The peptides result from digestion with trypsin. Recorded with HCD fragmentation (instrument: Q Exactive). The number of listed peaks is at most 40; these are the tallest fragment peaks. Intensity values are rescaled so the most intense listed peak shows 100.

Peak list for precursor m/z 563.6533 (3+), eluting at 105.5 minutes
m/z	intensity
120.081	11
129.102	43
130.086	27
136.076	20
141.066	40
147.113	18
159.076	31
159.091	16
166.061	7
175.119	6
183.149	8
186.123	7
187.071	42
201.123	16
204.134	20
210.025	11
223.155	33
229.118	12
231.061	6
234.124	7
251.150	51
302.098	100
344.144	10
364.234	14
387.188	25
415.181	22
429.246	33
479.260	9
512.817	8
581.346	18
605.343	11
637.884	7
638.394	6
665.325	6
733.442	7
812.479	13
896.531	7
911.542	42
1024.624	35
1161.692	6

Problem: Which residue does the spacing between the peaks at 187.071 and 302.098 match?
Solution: Measured gap 115.027 versus residue mass 115.027: a match to aspartate (D).

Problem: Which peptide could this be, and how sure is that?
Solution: ADDLLHIVNRLPGAGK (confidence 0.99)

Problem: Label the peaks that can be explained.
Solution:
mz,ion
129.102,y1-H2O
130.086,y1-NH3
147.113,y1
159.076,a2
186.123,y2-H2O
187.071,b2
201.123,DL-CO internal
204.134,y2
223.155,LH-CO internal
229.118,DL internal
231.061,DD internal
251.150,LH internal
302.098,b3
344.144,DDL internal
364.234,LLH internal
387.188,a4
415.181,b4
429.246,y5
479.260,DLLH internal
512.817,y10++
581.346,y11++
637.884,y12++
665.325,b6
812.479,y8
911.542,y9
1024.624,y10
1161.692,y11